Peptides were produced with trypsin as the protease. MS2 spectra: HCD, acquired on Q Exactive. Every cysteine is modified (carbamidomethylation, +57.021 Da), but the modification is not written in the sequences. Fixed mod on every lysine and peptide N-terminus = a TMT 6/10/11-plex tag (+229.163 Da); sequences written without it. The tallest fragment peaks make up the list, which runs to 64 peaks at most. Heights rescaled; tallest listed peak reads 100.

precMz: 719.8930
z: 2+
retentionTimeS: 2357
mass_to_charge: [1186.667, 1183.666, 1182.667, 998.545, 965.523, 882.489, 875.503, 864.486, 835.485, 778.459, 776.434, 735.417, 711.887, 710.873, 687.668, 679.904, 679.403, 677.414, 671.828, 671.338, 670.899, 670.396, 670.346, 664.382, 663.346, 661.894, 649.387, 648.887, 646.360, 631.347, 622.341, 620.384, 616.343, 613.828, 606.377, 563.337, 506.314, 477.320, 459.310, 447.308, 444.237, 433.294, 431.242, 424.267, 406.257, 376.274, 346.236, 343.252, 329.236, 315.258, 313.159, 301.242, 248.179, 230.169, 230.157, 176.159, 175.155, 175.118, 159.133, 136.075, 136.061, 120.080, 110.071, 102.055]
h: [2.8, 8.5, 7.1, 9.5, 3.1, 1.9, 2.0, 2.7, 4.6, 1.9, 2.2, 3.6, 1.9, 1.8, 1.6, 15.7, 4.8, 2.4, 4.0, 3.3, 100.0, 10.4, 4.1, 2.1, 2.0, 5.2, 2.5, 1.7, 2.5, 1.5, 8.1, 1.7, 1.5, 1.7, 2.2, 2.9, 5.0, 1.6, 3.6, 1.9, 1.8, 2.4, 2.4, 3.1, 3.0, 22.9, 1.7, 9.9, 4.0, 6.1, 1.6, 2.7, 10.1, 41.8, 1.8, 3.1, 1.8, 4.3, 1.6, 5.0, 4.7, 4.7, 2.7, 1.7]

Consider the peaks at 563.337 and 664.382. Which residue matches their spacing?
With a residue mass of 101.048, threonine (T) matches the gap of 101.045.

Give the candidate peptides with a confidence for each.
IYGTAFT(ph)K
P(correct): 99%

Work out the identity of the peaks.
imm F 120.08; imm Y 136.08; tag ion 230.17; a1 315.26; b1 343.25; y1 376.27; y2-H3PO4 459.31; b2 506.31; b3 563.34; y3-H3PO4 606.38; b4 664.38; prec-H3PO4^2+ 670.90; y4-H3PO4 677.41; b5 735.42; y5-H3PO4 778.46; y6-H3PO4 835.49; b6 882.49; b7-H3PO4 965.52; y7-H3PO4 998.55

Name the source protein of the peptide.
Threonine--tRNA ligase (thrS, Q97GK4), residues 217 to 224.

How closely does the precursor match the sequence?
The theoretical value, m/z 719.8910, yields a relative error of +2.8 ppm.